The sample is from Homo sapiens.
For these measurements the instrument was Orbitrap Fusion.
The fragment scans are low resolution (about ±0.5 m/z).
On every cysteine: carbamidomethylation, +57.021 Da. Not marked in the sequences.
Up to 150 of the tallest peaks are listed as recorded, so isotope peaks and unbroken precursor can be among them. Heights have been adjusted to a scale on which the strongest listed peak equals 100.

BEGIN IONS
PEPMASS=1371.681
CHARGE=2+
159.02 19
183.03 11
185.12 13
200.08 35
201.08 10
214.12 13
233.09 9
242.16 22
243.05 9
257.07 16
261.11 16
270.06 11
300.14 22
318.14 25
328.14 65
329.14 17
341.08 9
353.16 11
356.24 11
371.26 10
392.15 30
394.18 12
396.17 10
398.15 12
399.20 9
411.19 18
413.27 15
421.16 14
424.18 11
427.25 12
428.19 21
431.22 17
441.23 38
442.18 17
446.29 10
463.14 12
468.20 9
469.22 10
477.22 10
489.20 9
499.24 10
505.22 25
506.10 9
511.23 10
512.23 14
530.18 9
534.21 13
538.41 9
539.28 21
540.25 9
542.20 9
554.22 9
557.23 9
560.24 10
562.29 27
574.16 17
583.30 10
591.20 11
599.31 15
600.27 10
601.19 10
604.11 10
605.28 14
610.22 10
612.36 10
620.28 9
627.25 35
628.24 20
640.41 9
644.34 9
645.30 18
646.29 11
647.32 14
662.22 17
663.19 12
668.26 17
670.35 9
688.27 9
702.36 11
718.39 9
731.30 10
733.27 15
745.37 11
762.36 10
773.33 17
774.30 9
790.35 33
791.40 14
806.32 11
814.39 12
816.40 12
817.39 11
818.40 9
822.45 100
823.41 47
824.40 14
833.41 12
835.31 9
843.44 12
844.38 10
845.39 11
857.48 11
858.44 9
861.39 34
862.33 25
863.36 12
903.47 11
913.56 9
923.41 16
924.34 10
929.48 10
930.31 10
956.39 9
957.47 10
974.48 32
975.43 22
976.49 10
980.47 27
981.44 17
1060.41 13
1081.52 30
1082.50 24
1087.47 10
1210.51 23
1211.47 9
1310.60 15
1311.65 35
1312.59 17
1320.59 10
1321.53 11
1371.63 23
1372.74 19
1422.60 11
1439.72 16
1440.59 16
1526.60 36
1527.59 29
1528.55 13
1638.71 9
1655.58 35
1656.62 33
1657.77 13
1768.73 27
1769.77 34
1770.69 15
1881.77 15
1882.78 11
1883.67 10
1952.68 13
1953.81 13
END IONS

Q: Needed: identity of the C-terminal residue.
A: It is lysine (K).

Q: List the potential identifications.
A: AQQLWYAIIESQTETGTPYMLYK(+8.01) (99%)

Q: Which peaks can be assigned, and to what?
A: 822.45 = y6; 328.14 = b3; 823.41 = y6 M+1; 441.23 = b4; 1526.60 = y13; 1311.65 = y11; 200.08 = b2; 1655.58 = y14; 627.25 = b5; 1769.77 = y15 M+1; 861.39 = b7; 790.35 = b6; 1656.62 = y14 M+1; 974.48 = b8; 1081.52 = y9; 1527.59 = y13 M+1; 562.29 = y4; 1768.73 = y15; 980.47 = y8; 318.14 = y2; 1082.50 = y9 M+1; 1210.51 = y10; 975.43 = b8 M+1; 300.14 = a3 or y2-H2O; 159.02 = immonium W; 773.33 = b6-NH3; 981.44 = y8 M+1; 1312.59 = y11 M+1; 431.22 = y3; 923.41 = y7; 1440.59 = y12 M+1; 1439.72 = y12; 413.27 = a4 or y3-H2O; 1881.77 = y16; 599.31 = a5; 791.40 = b6 M+1; 843.44 = b7-H2O; 833.41 = a7; 1882.78 = y16 M+1; 1422.60 = y12-NH3; 424.18 = b4-NH3; 183.03 = b2-NH3; 610.22 = b5-NH3; 1087.47 = b9; 762.36 = a6; 957.47 = b8-NH3; 924.34 = y7 M+1; 774.30 = b6-NH3 M+1; 1638.71 = y14-NH3; 956.39 = b8-H2O; 1211.47 = y10 M+1

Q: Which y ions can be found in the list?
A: y2, y3, y4, y6, y7, y8, y9, y10, y11, y12, y13, y14, y15 and y16.

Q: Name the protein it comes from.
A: Ribonucleoside-diphosphate reductase large subunit (RRM1, P23921), residues 386 to 408.